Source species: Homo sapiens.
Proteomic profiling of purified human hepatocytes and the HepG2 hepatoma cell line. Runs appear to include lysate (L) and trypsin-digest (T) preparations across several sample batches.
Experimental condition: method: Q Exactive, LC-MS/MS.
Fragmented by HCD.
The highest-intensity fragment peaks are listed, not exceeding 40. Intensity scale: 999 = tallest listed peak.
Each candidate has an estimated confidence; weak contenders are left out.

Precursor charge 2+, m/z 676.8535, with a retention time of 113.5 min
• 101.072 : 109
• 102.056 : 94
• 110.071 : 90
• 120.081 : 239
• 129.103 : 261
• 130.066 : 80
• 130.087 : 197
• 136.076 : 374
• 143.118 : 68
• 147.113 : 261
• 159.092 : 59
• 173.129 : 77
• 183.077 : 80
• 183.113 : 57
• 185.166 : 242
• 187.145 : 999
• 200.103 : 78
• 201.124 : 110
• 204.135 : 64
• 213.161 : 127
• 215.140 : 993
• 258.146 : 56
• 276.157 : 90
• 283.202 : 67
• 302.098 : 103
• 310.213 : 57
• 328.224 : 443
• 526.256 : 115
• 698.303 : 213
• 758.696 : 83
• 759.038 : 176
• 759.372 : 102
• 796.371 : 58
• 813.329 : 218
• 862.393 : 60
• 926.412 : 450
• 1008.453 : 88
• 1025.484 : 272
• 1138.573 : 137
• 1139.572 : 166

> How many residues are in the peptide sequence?
Length: 12 residues.

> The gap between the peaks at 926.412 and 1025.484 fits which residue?
Peak-to-peak difference 99.072; matches valine (V), residue mass 99.068.

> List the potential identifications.
TLLVLDGDSYEK (prob. 99%)

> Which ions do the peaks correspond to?
147.113,y1
276.157,y2
526.256,y4
698.303,y6
813.329,y7
926.412,y8
1025.484,y9
1138.573,y10
215.140,b2
328.224,b3
129.103,y1-H2O
130.087,y1-NH3
258.146,y2-H2O
1008.453,y9-NH3
310.213,b3-H2O
187.145,a2
185.166,internal-LV-CO
213.161,internal-LV
102.056,immonium E
136.076,immonium Y
1139.572,y10 13C

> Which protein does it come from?
Na(+)/H(+) exchange regulatory cofactor NHE-RF3 (PDZK1, Q5T2W1), residues 83 to 94.

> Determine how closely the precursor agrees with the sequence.
By calculation the m/z is 676.8508, which means an error of +3.9 ppm.